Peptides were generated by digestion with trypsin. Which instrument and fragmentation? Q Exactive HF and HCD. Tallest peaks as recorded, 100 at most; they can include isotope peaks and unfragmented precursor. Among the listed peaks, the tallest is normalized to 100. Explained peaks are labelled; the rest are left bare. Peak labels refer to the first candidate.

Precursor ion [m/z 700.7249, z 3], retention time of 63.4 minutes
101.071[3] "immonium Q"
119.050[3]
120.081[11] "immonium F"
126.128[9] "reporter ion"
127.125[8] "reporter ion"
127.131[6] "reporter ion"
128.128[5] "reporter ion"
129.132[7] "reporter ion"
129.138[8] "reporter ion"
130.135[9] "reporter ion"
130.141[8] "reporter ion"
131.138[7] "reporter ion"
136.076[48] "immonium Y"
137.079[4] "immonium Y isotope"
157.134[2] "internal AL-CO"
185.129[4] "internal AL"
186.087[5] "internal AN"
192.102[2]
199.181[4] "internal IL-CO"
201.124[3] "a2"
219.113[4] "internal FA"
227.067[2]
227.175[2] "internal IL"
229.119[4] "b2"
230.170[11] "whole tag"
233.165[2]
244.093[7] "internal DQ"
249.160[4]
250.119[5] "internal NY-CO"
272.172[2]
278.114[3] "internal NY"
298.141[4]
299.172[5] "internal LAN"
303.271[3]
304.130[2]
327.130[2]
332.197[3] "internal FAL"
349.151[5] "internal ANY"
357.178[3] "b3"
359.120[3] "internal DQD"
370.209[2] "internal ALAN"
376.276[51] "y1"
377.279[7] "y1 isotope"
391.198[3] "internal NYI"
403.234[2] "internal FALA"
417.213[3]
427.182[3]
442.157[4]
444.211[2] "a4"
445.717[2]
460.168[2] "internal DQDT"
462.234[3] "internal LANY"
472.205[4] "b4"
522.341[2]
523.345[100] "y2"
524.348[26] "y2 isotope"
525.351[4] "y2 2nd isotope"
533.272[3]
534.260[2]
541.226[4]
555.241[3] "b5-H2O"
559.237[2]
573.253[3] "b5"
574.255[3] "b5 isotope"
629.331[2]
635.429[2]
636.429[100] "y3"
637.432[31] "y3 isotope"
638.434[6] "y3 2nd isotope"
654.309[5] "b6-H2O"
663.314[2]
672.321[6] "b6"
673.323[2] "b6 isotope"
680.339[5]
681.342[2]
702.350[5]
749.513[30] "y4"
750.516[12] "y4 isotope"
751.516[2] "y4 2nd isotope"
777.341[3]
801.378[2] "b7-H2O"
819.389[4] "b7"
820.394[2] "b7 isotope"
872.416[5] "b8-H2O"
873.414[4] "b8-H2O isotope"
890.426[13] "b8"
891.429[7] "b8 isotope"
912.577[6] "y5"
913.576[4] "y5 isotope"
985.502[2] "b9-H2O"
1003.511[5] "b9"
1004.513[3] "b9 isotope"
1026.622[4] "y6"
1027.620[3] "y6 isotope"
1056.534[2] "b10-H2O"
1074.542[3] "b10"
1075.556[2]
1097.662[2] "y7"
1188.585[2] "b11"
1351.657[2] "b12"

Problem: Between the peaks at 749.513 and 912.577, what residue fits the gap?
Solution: The gap equals 163.064 and corresponds to tyrosine (Y), which has a residue mass of 163.063.

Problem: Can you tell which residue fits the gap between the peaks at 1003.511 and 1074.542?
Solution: Observed 71.031, residue mass 71.037, matched to alanine (A).

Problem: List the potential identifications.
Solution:
- LDQDTVFALANYILFK(tmt) [very strong, 99%]

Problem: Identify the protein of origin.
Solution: Alpha-1-antitrypsin 1-1 (Serpina1a, P07758), residues 194 to 209 (not unique: other genes encoding it, 3).

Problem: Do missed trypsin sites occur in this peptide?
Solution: No, none.

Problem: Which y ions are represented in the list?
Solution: y1, y2, y3, y4, y5, y6 and y7.